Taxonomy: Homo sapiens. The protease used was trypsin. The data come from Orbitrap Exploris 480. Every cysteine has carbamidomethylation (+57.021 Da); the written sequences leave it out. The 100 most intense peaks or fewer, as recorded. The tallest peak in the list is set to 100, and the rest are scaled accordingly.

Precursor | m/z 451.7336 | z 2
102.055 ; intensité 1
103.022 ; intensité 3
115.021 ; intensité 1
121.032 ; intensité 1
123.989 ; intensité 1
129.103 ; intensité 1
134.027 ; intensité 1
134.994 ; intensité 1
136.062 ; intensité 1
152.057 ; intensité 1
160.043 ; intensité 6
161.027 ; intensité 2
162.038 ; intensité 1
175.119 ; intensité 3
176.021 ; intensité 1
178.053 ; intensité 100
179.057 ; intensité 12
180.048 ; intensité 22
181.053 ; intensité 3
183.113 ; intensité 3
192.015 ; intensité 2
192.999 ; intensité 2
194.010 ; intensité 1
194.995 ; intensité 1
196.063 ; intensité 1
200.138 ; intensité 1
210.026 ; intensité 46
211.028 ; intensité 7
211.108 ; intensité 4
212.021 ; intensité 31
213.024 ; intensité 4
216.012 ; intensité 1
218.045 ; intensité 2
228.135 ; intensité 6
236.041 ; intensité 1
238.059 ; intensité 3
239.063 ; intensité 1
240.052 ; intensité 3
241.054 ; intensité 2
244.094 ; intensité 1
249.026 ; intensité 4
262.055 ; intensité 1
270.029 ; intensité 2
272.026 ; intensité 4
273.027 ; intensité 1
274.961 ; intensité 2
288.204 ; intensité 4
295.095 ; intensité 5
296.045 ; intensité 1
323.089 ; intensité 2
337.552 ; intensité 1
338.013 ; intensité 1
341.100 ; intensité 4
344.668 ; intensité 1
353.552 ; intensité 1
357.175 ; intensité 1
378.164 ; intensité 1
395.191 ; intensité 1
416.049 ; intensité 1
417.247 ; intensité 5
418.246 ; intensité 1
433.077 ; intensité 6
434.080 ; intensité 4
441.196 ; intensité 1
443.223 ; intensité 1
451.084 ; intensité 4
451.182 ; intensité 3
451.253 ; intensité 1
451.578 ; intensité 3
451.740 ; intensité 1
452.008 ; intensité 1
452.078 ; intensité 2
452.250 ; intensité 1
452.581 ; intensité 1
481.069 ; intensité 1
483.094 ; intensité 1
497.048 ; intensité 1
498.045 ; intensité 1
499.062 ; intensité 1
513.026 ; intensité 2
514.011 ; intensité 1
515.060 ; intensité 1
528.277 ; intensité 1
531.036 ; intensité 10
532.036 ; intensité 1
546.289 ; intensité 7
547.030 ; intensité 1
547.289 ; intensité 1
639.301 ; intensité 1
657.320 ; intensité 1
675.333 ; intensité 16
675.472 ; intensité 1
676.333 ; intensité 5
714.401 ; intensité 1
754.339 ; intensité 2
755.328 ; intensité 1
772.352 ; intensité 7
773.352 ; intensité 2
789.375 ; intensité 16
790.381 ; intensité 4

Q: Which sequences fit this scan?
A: LNEEEIR (0.99)

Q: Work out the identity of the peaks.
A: 102.055 imm(E) | 175.119 y(1) | 200.138 a(2) | 211.108 b(2)-NH3 | 228.135 b(2) | 288.204 y(2) | 357.175 b(3) | 395.191 y(6)++ | 417.247 y(3) | 418.246 y(3) M+1 | 443.223 precursor-NH3++ | 528.277 y(4)-H2O | 546.289 y(4) | 547.289 y(4) M+1 | 657.320 y(5)-H2O | 675.333 y(5) | 676.333 y(5) M+1 | 772.352 y(6)-NH3 | 773.352 y(6)-NH3 M+1 | 789.375 y(6) | 790.381 y(6) M+1